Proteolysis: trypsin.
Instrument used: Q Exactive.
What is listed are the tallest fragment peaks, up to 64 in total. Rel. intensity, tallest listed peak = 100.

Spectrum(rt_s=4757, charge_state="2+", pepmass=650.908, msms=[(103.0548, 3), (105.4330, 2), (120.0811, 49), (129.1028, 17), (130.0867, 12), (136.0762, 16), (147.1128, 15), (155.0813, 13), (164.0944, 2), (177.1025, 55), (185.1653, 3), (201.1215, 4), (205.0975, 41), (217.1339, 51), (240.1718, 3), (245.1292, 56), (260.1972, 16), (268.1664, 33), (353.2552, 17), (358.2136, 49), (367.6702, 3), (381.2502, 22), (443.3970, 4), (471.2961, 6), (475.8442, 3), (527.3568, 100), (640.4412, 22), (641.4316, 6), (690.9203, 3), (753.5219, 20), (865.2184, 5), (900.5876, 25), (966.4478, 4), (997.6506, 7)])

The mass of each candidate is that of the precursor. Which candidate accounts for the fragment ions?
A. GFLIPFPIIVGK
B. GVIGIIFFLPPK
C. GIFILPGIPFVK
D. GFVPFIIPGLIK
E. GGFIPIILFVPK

D - GFVPFIIPGLIK. Matches among the b and y ions: 2 for A, 1 for B, 1 for C, 8 for D and 1 for E.

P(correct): 0.99
Peak assignments: {"120.0811": "F immonium", "129.1028": "y1-18", "130.0867": "y1-17", "147.1128": "y1", "155.0813": "internal PG", "177.1025": "a2", "205.0975": "b2", "217.1339": "internal PF-28", "245.1292": "internal PF", "260.1972": "y2", "268.1664": "internal IPG", "358.2136": "internal PFI", "381.2502": "internal IIPG", "471.2961": "internal PFII", "527.3568": "y5", "640.4412": "y6", "753.5219": "y7", "900.5876": "y8", "997.6506": "y9"}